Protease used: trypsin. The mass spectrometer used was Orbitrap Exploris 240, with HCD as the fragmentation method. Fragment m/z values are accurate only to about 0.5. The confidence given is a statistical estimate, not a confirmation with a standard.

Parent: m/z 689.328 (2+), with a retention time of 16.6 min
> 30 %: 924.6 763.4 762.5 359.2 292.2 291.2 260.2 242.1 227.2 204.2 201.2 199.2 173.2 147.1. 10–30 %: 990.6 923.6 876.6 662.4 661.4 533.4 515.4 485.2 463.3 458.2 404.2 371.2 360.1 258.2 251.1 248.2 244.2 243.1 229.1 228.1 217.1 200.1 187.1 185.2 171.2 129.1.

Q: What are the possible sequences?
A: DGSENLTEQISGK
Estimated confidence: 0.99
Not ruled out: none

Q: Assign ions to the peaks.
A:
* 291.2 = y3
* 204.2 = y2
* 242.1 = b3-H2O
* 762.5 = y7
* 173.2 = b2
* 147.1 = y1
* 260.2 = b3
* 129.1 = y1-H2O
* 404.2 = y4
* 371.2 = b4-H2O
* 485.2 = b5-H2O
* 661.4 = y6
* 515.4 = y5-NH3
* 187.1 = y2-NH3

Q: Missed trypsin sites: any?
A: No missed cleavages.